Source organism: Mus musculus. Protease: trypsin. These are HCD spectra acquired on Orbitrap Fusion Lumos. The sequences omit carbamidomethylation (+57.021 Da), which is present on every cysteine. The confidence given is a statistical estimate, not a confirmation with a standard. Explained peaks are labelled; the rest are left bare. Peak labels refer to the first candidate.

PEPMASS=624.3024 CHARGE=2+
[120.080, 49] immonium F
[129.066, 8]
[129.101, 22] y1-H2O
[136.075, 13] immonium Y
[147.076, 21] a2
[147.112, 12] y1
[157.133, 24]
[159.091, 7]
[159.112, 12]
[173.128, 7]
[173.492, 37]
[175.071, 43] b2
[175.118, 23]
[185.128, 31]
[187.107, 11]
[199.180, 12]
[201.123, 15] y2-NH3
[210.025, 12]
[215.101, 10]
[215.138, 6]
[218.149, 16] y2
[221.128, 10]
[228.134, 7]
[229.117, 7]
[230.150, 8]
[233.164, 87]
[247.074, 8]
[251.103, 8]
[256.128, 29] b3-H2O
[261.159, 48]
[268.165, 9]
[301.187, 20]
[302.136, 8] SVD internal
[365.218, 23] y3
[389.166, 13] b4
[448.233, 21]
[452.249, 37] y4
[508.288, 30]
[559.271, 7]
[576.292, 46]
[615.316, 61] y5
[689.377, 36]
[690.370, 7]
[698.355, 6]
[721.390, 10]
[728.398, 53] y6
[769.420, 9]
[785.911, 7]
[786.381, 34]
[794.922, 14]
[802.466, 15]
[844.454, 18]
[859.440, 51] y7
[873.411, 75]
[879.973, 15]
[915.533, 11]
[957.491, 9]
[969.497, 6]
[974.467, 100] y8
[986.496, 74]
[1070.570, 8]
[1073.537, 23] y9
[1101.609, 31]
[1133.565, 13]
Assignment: SSVDMLYSFAK (99%)
Modifications: none; Precursor error: -0.1 ppm; Matched intensity: 39%; From protein: Heparanase (Hpse, Q6YGZ1); Residues: 160-170; Species: Mus musculus; Measured neutral mass: 1246.590 Da; Stretches of unproven order: none
Further peaks fit a co-eluting peptide: LAVEETKGELLLQLCR, 3+, precursor 624.68. Ions: y1 175.12; b2 185.13; y3 448.23; y4 576.29; y5 689.38; b9 957.49; b10 1070.57; y9 1101.61